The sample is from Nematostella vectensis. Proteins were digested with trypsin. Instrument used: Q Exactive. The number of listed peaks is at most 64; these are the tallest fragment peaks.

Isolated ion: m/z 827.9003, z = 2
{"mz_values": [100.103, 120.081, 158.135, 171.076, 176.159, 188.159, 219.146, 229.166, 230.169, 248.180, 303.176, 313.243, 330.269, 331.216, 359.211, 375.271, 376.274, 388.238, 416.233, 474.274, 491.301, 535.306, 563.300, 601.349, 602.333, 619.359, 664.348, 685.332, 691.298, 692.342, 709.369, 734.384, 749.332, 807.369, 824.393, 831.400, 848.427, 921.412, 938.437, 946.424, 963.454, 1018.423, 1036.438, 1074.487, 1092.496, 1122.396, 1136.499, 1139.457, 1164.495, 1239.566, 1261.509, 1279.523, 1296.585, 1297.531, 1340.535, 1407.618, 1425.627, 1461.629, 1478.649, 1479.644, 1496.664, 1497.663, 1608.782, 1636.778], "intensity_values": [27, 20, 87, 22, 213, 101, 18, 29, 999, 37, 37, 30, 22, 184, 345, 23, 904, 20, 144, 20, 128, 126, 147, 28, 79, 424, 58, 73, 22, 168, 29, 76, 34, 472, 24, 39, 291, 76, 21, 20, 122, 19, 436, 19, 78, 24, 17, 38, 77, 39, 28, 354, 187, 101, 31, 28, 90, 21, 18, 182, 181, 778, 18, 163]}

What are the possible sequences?
(+229.16)-EGFEDNDQDK(+229.16)
Confidence: almost certain

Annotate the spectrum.
120.081 is immonium F, 230.169 is tag ion, 331.216 is a1, 359.211 is b1, 376.274 is y1, 388.238 is a2, 416.233 is b2, 474.274 is y2-NH3, 491.301 is y2, 535.306 is a3, 563.300 is b3, 601.349 is y3-H2O, 602.333 is y3-NH3, 619.359 is y3, 664.348 is a4, 692.342 is b4, 734.384 is y4, 807.369 is b5, 831.400 is y5-NH3, 848.427 is y5, 921.412 is b6, 946.424 is y6-NH3, 963.454 is y6, 1018.423 is b7-H2O, 1036.438 is b7, 1074.487 is y7-H2O, 1092.496 is y7, 1136.499 is a8, 1164.495 is b8, 1239.566 is y8, 1261.509 is b9-H2O, 1279.523 is b9, 1296.585 is y9

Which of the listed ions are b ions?
b1, b2, b3, b4, b5, b6, b7, b8 and b9.

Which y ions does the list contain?
y1, y2, y3, y4, y5, y6, y7, y8 and y9.